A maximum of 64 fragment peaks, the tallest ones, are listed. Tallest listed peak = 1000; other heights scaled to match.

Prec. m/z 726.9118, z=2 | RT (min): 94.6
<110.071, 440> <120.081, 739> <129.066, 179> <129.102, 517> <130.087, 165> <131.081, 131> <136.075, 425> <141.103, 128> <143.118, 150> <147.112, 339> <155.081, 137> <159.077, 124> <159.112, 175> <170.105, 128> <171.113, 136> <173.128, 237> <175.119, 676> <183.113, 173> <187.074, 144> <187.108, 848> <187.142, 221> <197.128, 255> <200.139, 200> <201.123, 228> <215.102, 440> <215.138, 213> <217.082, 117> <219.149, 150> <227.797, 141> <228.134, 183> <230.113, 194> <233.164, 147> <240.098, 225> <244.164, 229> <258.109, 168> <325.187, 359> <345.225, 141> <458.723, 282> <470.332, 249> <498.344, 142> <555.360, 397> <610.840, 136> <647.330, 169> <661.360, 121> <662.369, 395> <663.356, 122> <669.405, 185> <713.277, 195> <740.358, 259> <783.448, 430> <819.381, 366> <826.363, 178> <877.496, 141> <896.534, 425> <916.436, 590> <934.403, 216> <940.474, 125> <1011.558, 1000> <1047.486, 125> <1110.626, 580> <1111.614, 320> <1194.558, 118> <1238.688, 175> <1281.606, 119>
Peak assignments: 175.119 is y(1) | 345.225 is y(3) | 555.360 is y(5) | 669.405 is y(6) | 783.448 is y(7) | 896.534 is y(8) | 1011.558 is y(9) | 1110.626 is y(10) | 1238.688 is y(11) | 215.138 is b(2) | 610.840 is y(11)-H2O^2+ | 661.360 is y(12)-H2O^2+ | 197.128 is b(2)-H2O | 325.187 is b(3)-H2O | 187.142 is a(2)
Peptide candidates:
#1 LTQVDLNNPIAVR | 99%
Error: -0.4 ppm
Intensity explained: 31%
Bonds covered: 9 of 12
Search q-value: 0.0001
Protein: N-acetylated-alpha-linked acidic dipeptidase 2 (Naalad2, Q9CZR2)
Residues: 640-652
Residues the ladder does not order: L1-T2, P9-I10, A11-V12

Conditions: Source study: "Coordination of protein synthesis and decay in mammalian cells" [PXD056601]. Organism(s): Mus musculus. The digesting enzyme was trypsin. Instrument: Orbitrap Exploris 480; fragmentation: HCD.